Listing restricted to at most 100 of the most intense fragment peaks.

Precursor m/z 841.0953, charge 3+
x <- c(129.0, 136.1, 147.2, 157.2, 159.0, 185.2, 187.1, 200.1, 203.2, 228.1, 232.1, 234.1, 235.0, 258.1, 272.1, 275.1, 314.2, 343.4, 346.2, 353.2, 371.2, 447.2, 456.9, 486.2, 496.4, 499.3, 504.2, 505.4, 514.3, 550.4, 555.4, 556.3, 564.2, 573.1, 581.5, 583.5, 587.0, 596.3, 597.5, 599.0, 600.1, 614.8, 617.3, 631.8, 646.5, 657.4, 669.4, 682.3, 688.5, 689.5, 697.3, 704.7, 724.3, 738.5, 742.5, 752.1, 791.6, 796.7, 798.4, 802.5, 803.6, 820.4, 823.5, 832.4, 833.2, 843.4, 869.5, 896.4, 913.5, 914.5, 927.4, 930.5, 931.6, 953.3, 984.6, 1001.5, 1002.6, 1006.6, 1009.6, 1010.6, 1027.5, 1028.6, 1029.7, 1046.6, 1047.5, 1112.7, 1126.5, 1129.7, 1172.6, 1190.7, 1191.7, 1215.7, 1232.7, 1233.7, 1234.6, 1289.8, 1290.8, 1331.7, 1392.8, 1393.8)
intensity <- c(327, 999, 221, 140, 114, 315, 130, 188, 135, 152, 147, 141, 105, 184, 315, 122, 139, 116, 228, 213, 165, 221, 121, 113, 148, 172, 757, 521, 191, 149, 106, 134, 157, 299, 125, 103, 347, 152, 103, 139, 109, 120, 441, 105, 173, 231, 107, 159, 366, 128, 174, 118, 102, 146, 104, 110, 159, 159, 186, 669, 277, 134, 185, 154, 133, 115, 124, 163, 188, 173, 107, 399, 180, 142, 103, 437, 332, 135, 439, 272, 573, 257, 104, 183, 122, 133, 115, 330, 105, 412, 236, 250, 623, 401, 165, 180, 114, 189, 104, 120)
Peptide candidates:
#1 IASVKPSDAGTYVCQAQNALGTAQK [near certain, 99%]
Formula: C107H177N31O37S
Calculated mass: 2520.2642 Da
Error: -0.1 ppm
Explained intensity: 60%
Cleavages seen: 19 of 24
From protein: Basement membrane-specific heparan sulfate proteoglycan core protein (Hspg2, Q05793)
Protein positions: 2493-2517
Neutral mass: 2520.264 Da
Peak annotations:
136.1,imm. Y
147.2,y1
157.2,a2
185.2,b2
272.1,b3
275.1,y2
346.2,y3
353.2,b4-H2O
371.2,b4
447.2,y4
499.3,b5
504.2,y5
514.3,b11²⁺
587.0,b12-H2O²⁺
596.3,b6 or b12²⁺
617.3,y6
688.5,y7
689.5,y7 13C
697.3,b14²⁺
752.1,b15-H2O²⁺
796.7,b16²⁺
798.4,b8 or y15²⁺
802.5,y8
803.6,y8 13C
869.5,b9
913.5,y9-NH3
930.5,y9
931.6,y9 13C
953.3,b19²⁺
984.6,y10-NH3
1001.5,y10
1002.6,y10 13C
1009.6,b20²⁺ or b11-H2O
1027.5,b11
1028.6,b11 13C
1129.7,y11
1172.6,b12-H2O
1190.7,b12
1191.7,b12 13C
1232.7,y12
1233.7,y12 13C
1289.8,b13
1290.8,b13 13C
1331.7,y13
1392.8,b14

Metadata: The biological source of the sample is Mus musculus. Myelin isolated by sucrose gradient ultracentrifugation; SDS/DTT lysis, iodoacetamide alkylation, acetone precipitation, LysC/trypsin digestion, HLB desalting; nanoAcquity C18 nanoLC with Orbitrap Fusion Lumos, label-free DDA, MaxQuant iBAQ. Experimental condition: strain: C57BL/6J; material: sciatic nerve myelin fraction (pooled nerves); extract: myelin isolated by sucrose gradient ultracentrifugation. Protein digestion was performed with trypsin. Spectra were recorded on Orbitrap Fusion Lumos using HCD fragmentation. Fragments were measured at unit resolution, so match them within 0.5 m/z.